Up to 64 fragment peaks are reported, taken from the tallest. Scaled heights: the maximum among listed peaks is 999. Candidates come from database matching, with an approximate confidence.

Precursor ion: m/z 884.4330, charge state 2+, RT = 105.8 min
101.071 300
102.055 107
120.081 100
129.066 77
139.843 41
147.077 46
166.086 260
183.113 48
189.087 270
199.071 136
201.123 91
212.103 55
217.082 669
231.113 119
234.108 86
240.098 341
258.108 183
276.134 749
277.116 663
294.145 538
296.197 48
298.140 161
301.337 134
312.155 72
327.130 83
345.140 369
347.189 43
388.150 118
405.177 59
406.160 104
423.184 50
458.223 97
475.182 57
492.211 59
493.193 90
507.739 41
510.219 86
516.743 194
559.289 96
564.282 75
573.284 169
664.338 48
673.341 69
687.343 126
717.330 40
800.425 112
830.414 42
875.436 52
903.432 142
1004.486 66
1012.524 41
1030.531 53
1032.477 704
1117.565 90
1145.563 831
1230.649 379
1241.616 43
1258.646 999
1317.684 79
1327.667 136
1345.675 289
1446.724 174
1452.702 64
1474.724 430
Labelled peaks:
y1+ +F	166.086
y2+ +Q	294.145
y3+ +E	423.184
y4+ +S	510.219
y12+	1452.702
b2+ +DT	217.082
b6+	687.343
b7+ +L	800.425
b8+ +C	903.432
b9+ +E	1032.477
b9++	516.743
b10+ +L	1145.563
b10++	573.284
b11+ +L	1258.646
b12+ +S	1345.675
b12++	673.341
b13+ +E	1474.724
y2-H2O+	276.134
y2-NH3+	277.116
y3-H2O+	405.177
y3-NH3+	406.160
y4-H2O+	492.211
y4-NH3+	493.193
b2-H2O+	199.071
b3-H2O+	298.140
b9-H2O++	507.739
b10-H2O++	564.282
b11-NH3+	1241.616
b12-H2O+	1327.667
b12-H2O++	664.338
a2+	189.087
a8+	875.436
a9+	1004.486
a10+	1117.565
a11+	1230.649
a12+	1317.684
a13+	1446.724
TV-H2O internal	183.113
TV internal	201.123
EQ-H2O internal	240.098
EQ internal	258.108
SEQ-H2O internal	327.130
SEQ internal	345.140
LSEQ internal	458.223
imm Q	101.071
imm E	102.055
imm F	120.081
Candidate sequences:
- DTVSQRLCELLSEQF, probability 0.99
Formula: C75H122N20O27S; Calculated monoisotopic mass: 1766.8509 Da; Mass error: +0.3 ppm; Cleavages seen: 11 of 14; Source protein: AP-2 complex subunit alpha-2 (Ap2a2, P17427); Protein's organism: Mus musculus; Neutral mass: 1766.851 Da

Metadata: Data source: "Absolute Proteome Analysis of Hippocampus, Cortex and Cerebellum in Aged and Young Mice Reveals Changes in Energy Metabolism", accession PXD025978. The biological material was derived from Mus musculus. Sample details: strain: C57BL/10J; extract: SDS lysate, MED FASP LysC and trypsin digest. The peptides result from digestion with trypsin. Spectra were recorded on Q Exactive HF using HCD fragmentation.